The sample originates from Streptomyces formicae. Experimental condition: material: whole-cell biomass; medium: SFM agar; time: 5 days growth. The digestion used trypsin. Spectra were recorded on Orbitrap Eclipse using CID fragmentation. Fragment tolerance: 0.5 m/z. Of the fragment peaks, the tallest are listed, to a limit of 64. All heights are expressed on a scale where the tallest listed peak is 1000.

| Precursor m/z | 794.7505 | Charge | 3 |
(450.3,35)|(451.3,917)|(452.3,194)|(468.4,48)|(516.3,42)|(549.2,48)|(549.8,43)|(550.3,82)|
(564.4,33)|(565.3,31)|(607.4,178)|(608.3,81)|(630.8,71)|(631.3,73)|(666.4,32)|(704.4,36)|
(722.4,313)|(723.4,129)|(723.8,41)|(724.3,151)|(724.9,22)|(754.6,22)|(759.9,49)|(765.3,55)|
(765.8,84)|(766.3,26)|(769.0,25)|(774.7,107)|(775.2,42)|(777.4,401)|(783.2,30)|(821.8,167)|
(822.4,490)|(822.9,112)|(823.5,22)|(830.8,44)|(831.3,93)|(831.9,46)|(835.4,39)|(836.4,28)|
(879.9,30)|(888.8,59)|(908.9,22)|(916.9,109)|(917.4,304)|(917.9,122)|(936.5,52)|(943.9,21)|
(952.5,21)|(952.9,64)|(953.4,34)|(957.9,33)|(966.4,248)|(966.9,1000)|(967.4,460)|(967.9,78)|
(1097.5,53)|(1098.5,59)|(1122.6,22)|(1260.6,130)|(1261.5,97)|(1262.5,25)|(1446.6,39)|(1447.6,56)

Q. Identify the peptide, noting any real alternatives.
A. (tmtpro)-YTGGNNWYWTIDGVK(tmtpro)
Confidence in the match: 99%

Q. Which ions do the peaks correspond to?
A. 966.9 b(14)²⁺, 451.3 y(1), 822.4 b(11)-H2O²⁺, 722.4 y(4), 917.4 b(13)²⁺, 452.3 y(1)+i, 607.4 y(3), 724.3 b(9)²⁺, 1260.6 b(8), 723.4 y(4)+i, 774.7 b(10)²⁺, 1261.5 b(8)+i, 831.3 b(11)²⁺, 550.3 y(2), 630.8 b(8)²⁺, 765.3 b(10)-H2O²⁺, 1097.5 b(7), 936.5 y(6), 549.2 b(7)²⁺, 1446.6 b(9), 835.4 y(5), 704.4 y(4)-H2O, 1122.6 y(7)

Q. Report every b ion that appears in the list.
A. b7, b8, b9, b10, b11, b13 and b14.

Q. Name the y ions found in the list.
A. y1, y2, y3, y4, y5, y6 and y7.

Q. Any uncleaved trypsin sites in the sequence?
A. The peptide contains none.